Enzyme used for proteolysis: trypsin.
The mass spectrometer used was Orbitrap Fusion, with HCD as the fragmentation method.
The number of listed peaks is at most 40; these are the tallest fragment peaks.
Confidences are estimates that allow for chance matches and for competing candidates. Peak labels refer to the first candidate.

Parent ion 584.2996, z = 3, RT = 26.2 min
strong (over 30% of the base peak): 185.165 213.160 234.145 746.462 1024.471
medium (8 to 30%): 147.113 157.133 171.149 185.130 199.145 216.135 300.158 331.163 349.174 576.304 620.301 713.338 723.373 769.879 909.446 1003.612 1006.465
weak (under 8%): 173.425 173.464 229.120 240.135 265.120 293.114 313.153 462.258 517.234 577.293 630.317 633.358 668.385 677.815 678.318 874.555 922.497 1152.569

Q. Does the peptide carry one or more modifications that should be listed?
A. Yes - deamidation on N8.

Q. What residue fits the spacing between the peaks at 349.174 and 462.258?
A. They sit 113.084 apart, and that matches leucine or isoleucine (L/I) (residue mass 113.084).

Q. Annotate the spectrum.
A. 147.11 (y1); 234.15 (y2); 349.17 (y3); 462.26 (y4); 576.30 (y5); 723.37 (y6); 909.45 (y8); 1024.47 (y9); 1152.57 (y10); 620.30 (y11++); 677.82 (y12++); 713.34 (y13++); 769.88 (y14++); 213.16 (b2); 216.14 (y2-H2O); 331.16 (y3-H2O); 1006.47 (y9-H2O); 185.17 (a2); 157.13 (internal LA-CO); 185.13 (internal LA); 229.12 (internal ID); 300.16 (internal LAD); 678.32 (y12++ 13C)

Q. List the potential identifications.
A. IVLADSKN[Deamidated]GEFNIDSK
Estimated confidence: near certain

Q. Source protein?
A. DegT/DnrJ/EryC1/StrS aminotransferase family protein (HMPREF0397_1958, D5RFH3), residues 104 to 119.